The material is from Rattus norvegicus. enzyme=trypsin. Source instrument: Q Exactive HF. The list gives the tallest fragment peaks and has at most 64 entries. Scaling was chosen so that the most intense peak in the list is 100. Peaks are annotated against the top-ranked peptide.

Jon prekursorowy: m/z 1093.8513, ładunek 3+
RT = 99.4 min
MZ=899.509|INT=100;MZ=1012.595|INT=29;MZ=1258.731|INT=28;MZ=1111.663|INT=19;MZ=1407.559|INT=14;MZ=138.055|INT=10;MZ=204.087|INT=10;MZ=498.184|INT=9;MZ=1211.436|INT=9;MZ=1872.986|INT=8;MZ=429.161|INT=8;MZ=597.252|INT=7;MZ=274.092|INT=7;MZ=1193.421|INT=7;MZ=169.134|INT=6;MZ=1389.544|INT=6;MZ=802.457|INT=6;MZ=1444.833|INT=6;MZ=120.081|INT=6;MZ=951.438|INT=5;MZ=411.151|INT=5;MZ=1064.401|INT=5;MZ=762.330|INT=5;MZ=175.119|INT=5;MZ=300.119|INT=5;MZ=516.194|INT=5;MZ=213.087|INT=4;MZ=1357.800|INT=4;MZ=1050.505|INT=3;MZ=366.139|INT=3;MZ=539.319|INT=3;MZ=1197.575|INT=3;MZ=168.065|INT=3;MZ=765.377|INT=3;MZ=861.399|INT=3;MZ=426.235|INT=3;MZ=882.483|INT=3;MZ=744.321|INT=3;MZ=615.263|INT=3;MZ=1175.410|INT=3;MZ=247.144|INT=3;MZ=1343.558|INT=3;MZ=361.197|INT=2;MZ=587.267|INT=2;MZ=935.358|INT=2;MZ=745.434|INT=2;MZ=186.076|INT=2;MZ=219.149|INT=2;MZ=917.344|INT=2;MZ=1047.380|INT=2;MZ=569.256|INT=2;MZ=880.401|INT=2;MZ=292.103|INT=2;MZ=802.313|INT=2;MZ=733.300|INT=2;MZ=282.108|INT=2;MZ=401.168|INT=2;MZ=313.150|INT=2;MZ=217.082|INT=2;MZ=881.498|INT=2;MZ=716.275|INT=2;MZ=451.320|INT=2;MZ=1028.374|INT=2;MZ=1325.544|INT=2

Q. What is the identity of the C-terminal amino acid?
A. Arginine [R].

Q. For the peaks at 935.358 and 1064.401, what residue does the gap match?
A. That is a gap of 129.043, so it matches glutamate (E) (residue mass 129.043).

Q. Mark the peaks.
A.
175.119  y1 +R
361.197  y2 +W
745.434  y6
802.457  y7 +G
899.509  y8 +P
1012.595  y9 +I
1111.663  y10 +V
1258.731  y11 +F
1357.800  y12 +V
1444.833  y13 +S
1872.986  y17
733.300  b7
935.358  b9 +SD
1064.401  b10 +E
1211.436  b11 +M[Oxidation]
1407.559  b13 +PV
881.498  y8-H2O
882.483  y8-NH3
716.275  b7-NH3
917.344  b9-H2O
1047.380  b10-NH3
1193.421  b11-H2O
1343.558  b13-CH4SO
1389.544  b13-H2O
213.087  internal PD
217.082  internal SE
219.149  internal VF-CO
247.144  internal VF
282.108  internal PDS-H2O
300.119  internal PDS
313.150  internal PGSA
426.235  internal PGSAL
429.161  internal PDSE
516.194  internal PDSES
539.319  internal PGSALL
615.263  internal PDSESV
120.081  imm(F)

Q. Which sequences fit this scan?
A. QASTSEESDEM[Oxidation]PVPDSESVFVIPGSALLWR
ID confidence: 99%
Other possibilities: nothing close